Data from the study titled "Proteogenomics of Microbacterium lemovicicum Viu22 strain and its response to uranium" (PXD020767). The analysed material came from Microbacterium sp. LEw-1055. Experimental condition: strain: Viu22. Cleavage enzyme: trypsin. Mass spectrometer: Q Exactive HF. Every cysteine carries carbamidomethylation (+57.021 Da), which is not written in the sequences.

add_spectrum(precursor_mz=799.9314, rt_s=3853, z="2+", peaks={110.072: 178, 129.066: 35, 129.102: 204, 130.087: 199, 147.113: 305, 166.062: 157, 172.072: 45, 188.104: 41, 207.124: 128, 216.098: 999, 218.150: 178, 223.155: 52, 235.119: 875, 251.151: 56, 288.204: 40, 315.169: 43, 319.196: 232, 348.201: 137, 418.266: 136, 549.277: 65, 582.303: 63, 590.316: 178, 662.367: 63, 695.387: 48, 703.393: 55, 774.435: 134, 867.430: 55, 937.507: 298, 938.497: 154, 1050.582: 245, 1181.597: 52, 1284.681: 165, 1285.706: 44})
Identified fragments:
* 147.113 = y1 +K
* 218.150 = y2 +A
* 319.196 = y3 +T
* 418.266 = y4 +V
* 590.316 = y6 +GD
* 703.393 = y7 +I
* 774.435 = y8 +A
* 937.507 = y9 +Y
* 1050.582 = y10 +I
* 1284.681 = y12 +PH
* 216.098 = b2 +TN
* 315.169 = b3 +V
* 549.277 = b5 +PH
* 662.367 = b6 +I
* 1181.597 = b11
* 129.102 = y1-H2O
* 130.087 = y1-NH3
* 188.104 = a2
* 207.124 = internal PH-CO
* 223.155 = internal HI-CO
* 235.119 = internal PH
* 251.151 = internal HI
* 348.201 = internal PHI
* 582.303 = internal PHIYA
* 695.387 = internal PHIYAI
* 110.072 = immonium H
Top candidate: TNVPHIYAIGDVTAK (0.99)
Mods: none | Monoisotopic mass: 1597.8464 Da | Mass error: +1.2 ppm | Intensity explained: 91% | Neutral mass: 1597.848 Da | Order not fixed by the main ion series: T1-N2, P4-H5, G10-D11